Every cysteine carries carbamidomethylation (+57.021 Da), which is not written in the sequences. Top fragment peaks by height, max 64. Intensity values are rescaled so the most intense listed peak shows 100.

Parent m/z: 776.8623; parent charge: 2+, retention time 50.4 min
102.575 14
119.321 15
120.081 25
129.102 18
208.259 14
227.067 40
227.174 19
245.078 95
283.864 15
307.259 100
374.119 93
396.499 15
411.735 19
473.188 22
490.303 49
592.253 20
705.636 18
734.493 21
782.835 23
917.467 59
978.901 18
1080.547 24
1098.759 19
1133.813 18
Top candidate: [Acetyl]-SDEVYPNDTPFVK 0.90
Modified residues: acetylation on the N-terminus | Calculated mass: 1551.7093 Da | Intensity explained: 55% | Bond coverage: 5 of 12 | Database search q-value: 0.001 | Measured neutral mass: 1551.710 Da
Fragment matches: imm(F) = 120.081 | y1-H2O = 129.102 | b2-H2O = 227.067 | b2 = 245.078 | b3 = 374.119 | b4 = 473.188 | y4 = 490.303 | y8 = 917.467 | y9 = 1080.547

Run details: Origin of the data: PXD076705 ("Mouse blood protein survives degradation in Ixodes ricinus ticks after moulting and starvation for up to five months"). Species: Ixodes ricinus. Recorded for this sample: material: whole tick protein extract (pooled ticks). Proteolytic enzyme: trypsin. Spectra were acquired by HCD fragmentation; the instrument was Q Exactive HF.